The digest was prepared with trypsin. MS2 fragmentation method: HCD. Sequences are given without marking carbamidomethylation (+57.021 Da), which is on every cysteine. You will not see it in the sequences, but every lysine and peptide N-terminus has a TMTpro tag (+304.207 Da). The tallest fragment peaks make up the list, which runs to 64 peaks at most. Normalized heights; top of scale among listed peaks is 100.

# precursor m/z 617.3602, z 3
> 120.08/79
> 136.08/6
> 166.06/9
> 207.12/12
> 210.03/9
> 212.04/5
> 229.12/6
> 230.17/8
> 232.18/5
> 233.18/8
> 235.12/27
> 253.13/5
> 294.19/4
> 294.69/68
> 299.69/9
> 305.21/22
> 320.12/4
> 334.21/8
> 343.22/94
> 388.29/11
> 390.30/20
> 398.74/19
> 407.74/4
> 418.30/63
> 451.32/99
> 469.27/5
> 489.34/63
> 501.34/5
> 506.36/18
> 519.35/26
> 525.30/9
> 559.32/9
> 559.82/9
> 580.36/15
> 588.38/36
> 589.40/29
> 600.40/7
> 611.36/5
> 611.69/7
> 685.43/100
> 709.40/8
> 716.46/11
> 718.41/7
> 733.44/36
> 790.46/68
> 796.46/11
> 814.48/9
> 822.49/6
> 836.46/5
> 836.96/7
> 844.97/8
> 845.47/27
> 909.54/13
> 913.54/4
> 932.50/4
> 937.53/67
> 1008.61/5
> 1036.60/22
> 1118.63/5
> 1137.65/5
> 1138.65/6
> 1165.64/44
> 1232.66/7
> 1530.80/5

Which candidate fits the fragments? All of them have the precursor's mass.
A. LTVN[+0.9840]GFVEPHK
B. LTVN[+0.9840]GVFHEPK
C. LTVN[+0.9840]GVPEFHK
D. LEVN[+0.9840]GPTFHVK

It is A, LTVN[+0.9840]GFVEPHK. Matches among the b and y ions: 17 for A, 10 for B, 9 for C and 2 for D.

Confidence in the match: confident, 99%
Fragment ions: immonium F = 120.08 | int PH-CO = 207.12 | int VE = 229.12 | int PH = 235.12 | y_2²⁺ = 294.69 | whole tag = 305.21 | int N[+0.9840]GF = 320.12 | y_3²⁺ = 343.22 | a_1 = 390.30 | y_4-H2O²⁺ = 398.74 | y_4²⁺ = 407.74 | b_1 = 418.30 | y_1 = 451.32 | b_2-H2O = 501.34 | b_2 = 519.35 | y_7²⁺ = 559.32 | y_7²⁺ isotope = 559.82 | y_2 = 588.38 | b_3-H2O = 600.40 | p-H2O³⁺ = 611.36 | p-H2O³⁺ isotope = 611.69 | y_3 = 685.43 | b_4 = 733.44 | b_5 = 790.46 | y_4-H2O = 796.46 | y_4 = 814.48 | a_6 = 909.54 | y_5 = 913.54 | b_6 = 937.53 | a_7 = 1008.61 | b_7 = 1036.60 | a_8 = 1137.65 | a_8 isotope = 1138.65 | b_8 = 1165.64 | y_8 = 1232.66